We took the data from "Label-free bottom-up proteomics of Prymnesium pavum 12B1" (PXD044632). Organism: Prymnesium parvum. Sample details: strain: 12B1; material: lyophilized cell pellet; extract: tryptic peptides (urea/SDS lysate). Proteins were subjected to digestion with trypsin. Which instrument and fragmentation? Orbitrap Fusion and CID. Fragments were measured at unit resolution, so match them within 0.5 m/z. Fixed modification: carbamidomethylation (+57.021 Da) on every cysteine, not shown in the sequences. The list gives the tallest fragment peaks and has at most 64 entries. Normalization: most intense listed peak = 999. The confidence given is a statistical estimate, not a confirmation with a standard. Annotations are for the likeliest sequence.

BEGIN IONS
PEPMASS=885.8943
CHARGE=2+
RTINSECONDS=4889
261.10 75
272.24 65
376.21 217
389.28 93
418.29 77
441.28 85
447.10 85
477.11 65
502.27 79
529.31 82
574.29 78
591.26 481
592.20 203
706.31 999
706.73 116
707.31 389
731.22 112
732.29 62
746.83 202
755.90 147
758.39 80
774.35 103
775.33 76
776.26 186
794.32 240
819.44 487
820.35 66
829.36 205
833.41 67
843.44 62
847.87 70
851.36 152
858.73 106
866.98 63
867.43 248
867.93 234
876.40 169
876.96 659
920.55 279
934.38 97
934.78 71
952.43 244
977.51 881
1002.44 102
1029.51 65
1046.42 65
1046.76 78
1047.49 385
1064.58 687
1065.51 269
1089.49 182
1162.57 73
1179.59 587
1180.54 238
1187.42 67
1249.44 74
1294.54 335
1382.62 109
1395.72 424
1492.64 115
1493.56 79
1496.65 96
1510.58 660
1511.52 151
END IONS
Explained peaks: 389.28 -> y3+ +ELK, 591.26 -> y5+ +SD, 706.31 -> y6+ +D, 819.44 -> y7+ +I, 920.55 -> y8+ +T, 977.51 -> y9+ +G, 1064.58 -> y10+ +S, 1179.59 -> y11+ +D, 1294.54 -> y12+ +D, 1395.72 -> y13+ +T, 1510.58 -> y14+ +D, 755.90 -> y14++, 829.36 -> y15++ +F, 261.10 -> b2+ +LF, 376.21 -> b3+ +D, 794.32 -> b7+, 851.36 -> b8+ +G, 952.43 -> b9+ +T, 1065.51 -> b10+ +I, 1180.54 -> b11+ +D, 1382.62 -> b13+ +SD, 1046.42 -> y10-H2O+, 1492.64 -> y14-H2O+, 746.83 -> y14-H2O++, 776.26 -> b7-H2O+, 833.41 -> b8-H2O+, 934.38 -> b9-H2O+, 1249.44 -> b12-H2O+, 1047.49 -> b10-H2O+ or y10-NH3+, 876.96 -> precursor-H2O++, 820.35 -> y7+ isotope, 1511.52 -> y14+ isotope
Top hit: LFDTDDSGTIDSDELK
ID confidence: 99%
PTMs: none; Calculated monoisotopic mass: 1769.7843 Da; Error: -5.8 ppm; Share of listed intensity explained: 74%; Bonds covered: 12 of 15; Taxon: Prymnesium parvum; Precursor neutral mass: 1769.774 Da; Order taken from the database: S12-D13, E14-K16